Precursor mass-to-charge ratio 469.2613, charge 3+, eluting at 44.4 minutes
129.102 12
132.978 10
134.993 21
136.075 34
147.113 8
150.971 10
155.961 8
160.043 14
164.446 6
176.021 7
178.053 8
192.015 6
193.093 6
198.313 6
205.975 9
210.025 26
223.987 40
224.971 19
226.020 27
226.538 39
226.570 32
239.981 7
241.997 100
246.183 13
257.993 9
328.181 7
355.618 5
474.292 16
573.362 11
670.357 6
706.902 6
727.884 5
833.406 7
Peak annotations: {"147.113": "y1", "246.183": "y2", "474.292": "y4", "573.362": "y5", "670.357": "b8", "833.406": "b9", "129.102": "y1-18", "136.075": "imm Y"}
Call: KLAGGADGYVLDVK
Chance of being right: 90%
Modified residues: none | Precursor error: +0.6 ppm | Matched intensity: 20% | Bond coverage: 5 of 13 | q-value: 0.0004 | Protein match: Pyrimidine-nucleoside phosphorylase (SAMN02745226_00145, A0A1M7RU53) | Species: Fervidobacterium gondwanense | Order not fixed by the main ion series: K1-G8, L11-D12

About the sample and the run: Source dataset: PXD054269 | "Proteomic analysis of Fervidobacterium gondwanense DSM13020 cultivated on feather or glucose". Species sampled: Fervidobacterium gondwanense DSM 13020. Sample details: strain: DSM 13020; genome: CP126501. Protease: trypsin. For these measurements the instrument was Orbitrap Exploris 480.